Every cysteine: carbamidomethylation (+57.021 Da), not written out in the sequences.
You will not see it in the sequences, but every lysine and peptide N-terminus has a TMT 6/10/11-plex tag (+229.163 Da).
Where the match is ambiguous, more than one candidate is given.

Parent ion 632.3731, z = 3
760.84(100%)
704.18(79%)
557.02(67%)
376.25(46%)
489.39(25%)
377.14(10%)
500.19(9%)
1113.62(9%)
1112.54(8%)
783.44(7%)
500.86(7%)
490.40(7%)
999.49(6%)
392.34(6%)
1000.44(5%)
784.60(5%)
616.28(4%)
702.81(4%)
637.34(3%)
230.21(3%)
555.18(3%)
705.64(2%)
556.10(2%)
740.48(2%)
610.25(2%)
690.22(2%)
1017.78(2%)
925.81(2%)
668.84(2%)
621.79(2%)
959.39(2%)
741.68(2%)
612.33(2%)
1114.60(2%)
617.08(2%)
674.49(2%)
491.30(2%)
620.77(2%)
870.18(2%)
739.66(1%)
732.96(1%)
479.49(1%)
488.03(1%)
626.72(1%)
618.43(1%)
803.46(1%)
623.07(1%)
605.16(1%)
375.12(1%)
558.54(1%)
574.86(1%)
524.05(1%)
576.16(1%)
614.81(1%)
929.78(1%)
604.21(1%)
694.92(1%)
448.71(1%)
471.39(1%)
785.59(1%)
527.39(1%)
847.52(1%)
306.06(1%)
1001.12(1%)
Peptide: LNIDQDALFFLK - probable
Elemental formula: C84[13C]8H145N17[15N]2O23; Monoisotopic mass: 1894.0970 Da; Bonds covered: 4 of 11; Protein match: Autophagy-related protein 2 homolog B (ATG2B, Q96BY7); Protein's organism: Homo sapiens; Neutral mass: 1894.097 Da
Annotated peaks:
376.25 y1
377.14 y1 isotope
392.34 y4(2+)
489.39 y2
490.40 y2 isotope
500.19 b7(2+)
557.02 b8(2+)
704.18 b10(2+)
760.84 b11(2+)
783.44 y4
784.60 y4 isotope
999.49 b7
1000.44 b7 isotope
1112.54 b8

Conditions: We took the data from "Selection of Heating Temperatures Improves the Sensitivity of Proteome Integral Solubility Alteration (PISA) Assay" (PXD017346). organism=Homo sapiens. Experimental condition: material: cell line lysate. Enzymatic digestion was performed using trypsin. Fragmentation: CID; instrument: Orbitrap Fusion. Low-resolution MS/MS; allow 0.5 m/z on fragment masses.